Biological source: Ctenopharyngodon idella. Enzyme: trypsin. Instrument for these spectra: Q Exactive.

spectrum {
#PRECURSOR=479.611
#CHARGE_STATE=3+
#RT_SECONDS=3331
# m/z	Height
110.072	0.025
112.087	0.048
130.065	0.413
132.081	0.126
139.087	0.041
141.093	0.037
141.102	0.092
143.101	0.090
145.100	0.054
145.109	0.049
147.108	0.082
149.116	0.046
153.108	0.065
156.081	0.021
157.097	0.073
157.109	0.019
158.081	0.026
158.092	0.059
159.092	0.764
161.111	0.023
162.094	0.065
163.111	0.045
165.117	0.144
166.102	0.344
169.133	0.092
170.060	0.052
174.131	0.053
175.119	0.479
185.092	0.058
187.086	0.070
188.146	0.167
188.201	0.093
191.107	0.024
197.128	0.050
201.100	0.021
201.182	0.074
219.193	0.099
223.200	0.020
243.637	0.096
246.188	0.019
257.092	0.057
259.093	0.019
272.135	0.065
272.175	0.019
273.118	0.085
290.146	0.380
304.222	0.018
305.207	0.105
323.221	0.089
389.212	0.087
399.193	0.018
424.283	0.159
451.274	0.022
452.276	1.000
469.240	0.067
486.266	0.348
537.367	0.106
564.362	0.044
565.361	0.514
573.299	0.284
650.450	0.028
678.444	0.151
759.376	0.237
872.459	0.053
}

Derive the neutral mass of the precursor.
Neutral mass = 3 × (m/z − 1.00728) = 1435.811 Da.

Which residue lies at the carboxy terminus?
Arginine, i.e. R.

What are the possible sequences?
[+304.2054]-FIIWSPVN[+0.9840]R
Est. probability: 99%

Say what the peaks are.
112.087 R-NH3 immonium | 157.097 internal SP-CO | 157.109 y1-H2O | 158.092 y1-NH3 | 159.092 W immonium | 169.133 internal PV-CO | 175.119 y1 | 185.092 internal SP | 197.128 internal PV | 243.637 y4²⁺ | 272.135 y2-H2O | 273.118 y2-NH3 | 290.146 y2 | 389.212 y3 | 424.283 a1 | 452.276 b1 | 469.240 y4-NH3 | 486.266 y4 | 537.367 a2 | 565.361 b2 | 573.299 y5 | 650.450 a3 | 678.444 b3 | 759.376 y6 | 872.459 y7